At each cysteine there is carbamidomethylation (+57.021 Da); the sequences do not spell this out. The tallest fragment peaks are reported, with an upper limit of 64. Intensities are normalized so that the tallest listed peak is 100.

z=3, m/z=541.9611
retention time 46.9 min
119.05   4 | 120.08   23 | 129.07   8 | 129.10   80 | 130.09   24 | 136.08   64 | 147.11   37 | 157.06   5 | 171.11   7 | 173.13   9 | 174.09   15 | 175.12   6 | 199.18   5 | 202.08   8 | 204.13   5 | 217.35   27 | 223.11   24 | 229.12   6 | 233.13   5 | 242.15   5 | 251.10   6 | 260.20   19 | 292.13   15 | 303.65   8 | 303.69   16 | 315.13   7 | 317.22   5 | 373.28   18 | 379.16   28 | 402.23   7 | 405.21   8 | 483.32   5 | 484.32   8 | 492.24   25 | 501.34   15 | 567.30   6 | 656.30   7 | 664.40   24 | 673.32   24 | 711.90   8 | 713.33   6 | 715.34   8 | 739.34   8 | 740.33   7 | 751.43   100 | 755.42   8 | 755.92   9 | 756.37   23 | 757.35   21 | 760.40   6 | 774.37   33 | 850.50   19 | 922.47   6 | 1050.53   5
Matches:
- NSSRVETVSYQLLK: 0.99
Modifications: none
Backbone bonds with an ion: 11 of 13
Protein match: YehR family protein (IGS65_001450, A0AAX1K351)
Species: Streptococcus mutans
Termini: one end was not made by the enzyme
Stretches of unproven order: S3-R4, V5-E6
Ion assignments:
129.10 → y1-18
130.09 → y1-17
136.08 → imm Y
147.11 → y1
174.09 → a2
202.08 → b2
223.11 → b4^2+
229.12 → internal VE
242.15 → internal QL
251.10 → internal SY
260.20 → y2
292.13 → internal YQ
373.28 → y3
379.16 → internal SYQ
405.21 → internal YQL
484.32 → y4-17
492.24 → internal SYQL
501.34 → y4
656.30 → b6-17
664.40 → y5
673.32 → b6
711.90 → y12^2+
751.43 → y6
755.42 → y13^2+
755.92 → y13^2+ iso1
756.37 → b7-18
757.35 → b7-17
774.37 → b7
850.50 → y7

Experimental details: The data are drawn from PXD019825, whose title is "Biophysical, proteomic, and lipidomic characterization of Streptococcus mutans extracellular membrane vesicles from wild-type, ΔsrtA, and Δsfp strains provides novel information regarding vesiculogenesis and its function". The sample is from Streptococcus mutans serotype C. Conditions of this sample: material: cytoplasmic membrane; medium: Terleckyj defined medium; genotype: wild type. Digestion protease: trypsin. These spectra were measured on Q Exactive HF.